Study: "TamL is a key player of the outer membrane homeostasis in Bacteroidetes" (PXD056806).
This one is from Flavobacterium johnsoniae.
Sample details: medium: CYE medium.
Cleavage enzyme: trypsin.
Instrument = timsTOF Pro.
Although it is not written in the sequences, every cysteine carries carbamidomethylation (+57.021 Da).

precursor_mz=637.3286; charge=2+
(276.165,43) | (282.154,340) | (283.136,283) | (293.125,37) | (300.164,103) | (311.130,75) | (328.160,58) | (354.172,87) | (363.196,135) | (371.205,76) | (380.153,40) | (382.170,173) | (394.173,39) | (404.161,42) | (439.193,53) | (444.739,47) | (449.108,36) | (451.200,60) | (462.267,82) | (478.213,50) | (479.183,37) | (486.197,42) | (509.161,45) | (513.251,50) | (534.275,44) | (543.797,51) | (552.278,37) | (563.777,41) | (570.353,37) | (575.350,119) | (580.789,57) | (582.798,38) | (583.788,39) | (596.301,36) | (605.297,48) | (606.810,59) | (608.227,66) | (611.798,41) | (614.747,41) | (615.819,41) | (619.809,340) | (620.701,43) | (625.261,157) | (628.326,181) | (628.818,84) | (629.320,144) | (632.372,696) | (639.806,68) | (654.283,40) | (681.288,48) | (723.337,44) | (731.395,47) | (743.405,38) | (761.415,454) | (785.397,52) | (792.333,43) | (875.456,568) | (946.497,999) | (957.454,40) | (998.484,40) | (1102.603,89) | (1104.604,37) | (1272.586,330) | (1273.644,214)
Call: GNGVANEGIVSTR (0.99)
Modifications: none; Formula: C51H88N18O20; Calculated monoisotopic mass: 1272.6422 Da; Share of listed intensity explained: 58%; Bonds covered: 9 of 12; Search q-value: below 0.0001; Neutral mass: 1272.643 Da; Order not fixed by the main ion series: G1-N2, G3-V4, T12-R13
Matched peaks:
(276.165,43) "y(2)" | (282.154,340) "n/a" | (283.136,283) "n/a" | (293.125,37) "n/a" | (300.164,103) "a(4)" | (311.130,75) "b(4)-NH3" | (328.160,58) "b(4)" | (354.172,87) "n/a" | (363.196,135) "y(3)" | (371.205,76) "n/a" | (380.153,40) "n/a" | (382.170,173) "b(5)-NH3" | (394.173,39) "n/a" | (404.161,42) "n/a" | (439.193,53) "n/a" | (444.739,47) "n/a" | (449.108,36) "n/a" | (451.200,60) "n/a" | (462.267,82) "y(4)" | (478.213,50) "n/a" | (479.183,37) "n/a" | (486.197,42) "n/a" | (509.161,45) "n/a" | (513.251,50) "b(6)" | (534.275,44) "n/a" | (543.797,51) "n/a" | (552.278,37) "n/a" | (563.777,41) "n/a" | (570.353,37) "n/a" | (575.350,119) "y(5)" | (580.789,57) "n/a" | (582.798,38) "n/a" | (583.788,39) "n/a" | (596.301,36) "n/a" | (605.297,48) "n/a" | (606.810,59) "n/a" | (608.227,66) "n/a" | (611.798,41) "n/a" | (614.747,41) "n/a" | (615.819,41) "n/a" | (619.809,340) "n/a" | (620.701,43) "n/a" | (625.261,157) "b(7)-NH3" | (628.326,181) "precursor-H2O++" | (628.818,84) "precursor-NH3++" | (629.320,144) "n/a" | (632.372,696) "y(6)" | (639.806,68) "n/a" | (654.283,40) "n/a" | (681.288,48) "b(8)-H2O" | (723.337,44) "n/a" | (731.395,47) "n/a" | (743.405,38) "y(7)-H2O" | (761.415,454) "y(7)" | (785.397,52) "n/a" | (792.333,43) "n/a" | (875.456,568) "y(8)" | (946.497,999) "y(9)" | (957.454,40) "n/a" | (998.484,40) "b(11)" | (1102.603,89) "y(11)" | (1104.604,37) "n/a" | (1272.586,330) "n/a" | (1273.644,214) "precursor"